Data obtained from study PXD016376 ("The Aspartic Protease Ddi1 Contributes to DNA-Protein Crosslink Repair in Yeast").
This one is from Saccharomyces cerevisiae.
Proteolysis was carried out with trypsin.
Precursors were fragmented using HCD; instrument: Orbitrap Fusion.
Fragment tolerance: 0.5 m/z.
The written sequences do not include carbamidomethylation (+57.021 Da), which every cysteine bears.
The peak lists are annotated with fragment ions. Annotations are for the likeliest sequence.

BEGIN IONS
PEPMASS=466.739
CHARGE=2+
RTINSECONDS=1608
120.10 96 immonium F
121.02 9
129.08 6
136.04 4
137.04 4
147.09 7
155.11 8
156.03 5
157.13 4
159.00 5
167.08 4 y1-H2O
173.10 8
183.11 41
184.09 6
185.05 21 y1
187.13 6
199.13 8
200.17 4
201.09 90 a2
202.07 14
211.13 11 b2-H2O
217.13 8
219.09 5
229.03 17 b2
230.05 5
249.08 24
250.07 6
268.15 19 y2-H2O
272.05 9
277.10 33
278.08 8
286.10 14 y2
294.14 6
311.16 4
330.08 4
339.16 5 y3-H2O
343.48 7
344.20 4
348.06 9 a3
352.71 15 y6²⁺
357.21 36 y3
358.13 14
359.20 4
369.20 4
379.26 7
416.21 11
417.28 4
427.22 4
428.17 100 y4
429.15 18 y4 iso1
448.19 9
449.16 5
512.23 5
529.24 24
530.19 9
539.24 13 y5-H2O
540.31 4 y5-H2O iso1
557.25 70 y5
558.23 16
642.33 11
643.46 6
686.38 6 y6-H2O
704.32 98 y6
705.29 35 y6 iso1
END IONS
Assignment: EVFEAATR(+10.01) (prob. 0.99)
Mods: a heavy SILAC label on R8; Elemental formula: C34[13C]6H63N7[15N]4O14; Explained intensity: 63%; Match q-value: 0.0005; Protein: GTP-binding protein RHO1 (RHO1, P06780); Residues: 174-181; Measured neutral mass: 931.463 Da; Residues the ladder does not order: E1-V2